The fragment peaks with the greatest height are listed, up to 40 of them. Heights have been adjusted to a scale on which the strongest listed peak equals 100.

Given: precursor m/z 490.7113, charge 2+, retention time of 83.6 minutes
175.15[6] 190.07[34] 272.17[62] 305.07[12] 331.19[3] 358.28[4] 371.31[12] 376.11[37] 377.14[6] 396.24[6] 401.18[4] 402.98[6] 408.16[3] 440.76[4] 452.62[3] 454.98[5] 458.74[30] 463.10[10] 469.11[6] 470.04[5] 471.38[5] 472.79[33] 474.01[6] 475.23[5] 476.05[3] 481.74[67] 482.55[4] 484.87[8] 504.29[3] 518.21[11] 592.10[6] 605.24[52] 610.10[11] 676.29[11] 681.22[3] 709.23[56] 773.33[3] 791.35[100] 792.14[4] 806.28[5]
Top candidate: [+42.0106]-M[+15.9949]DASM[+15.9949]VPR
Chance of being right: 99%
Alternative assignments: nothing close
Elemental formula: C38H65N11O15S2
Mass error: -2.3 ppm
Matched intensity: 78%
Stretches of unproven order: none
Assignments: y1 (175.15); y2 (272.17); y3 (371.31); y4 (518.21); y5 (605.24); y6 (676.29); y7 (791.35); y7²⁺ (396.24); b1 (190.07); b2 (305.07); b3 (376.11); b4 (463.10); b5 (610.10); b6 (709.23); b7 (806.28); y7-H2O (773.33); b5-H2O (592.10); a6 (681.22); precursor-H2O²⁺ (481.74); b3+i (377.14)

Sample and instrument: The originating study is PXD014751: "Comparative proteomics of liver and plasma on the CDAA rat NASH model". This sample is of Rattus norvegicus origin. Digestion was done with trypsin. Spectra were acquired by CID fragmentation; the instrument was Orbitrap Fusion Lumos. Fragment tolerance: 0.5 m/z.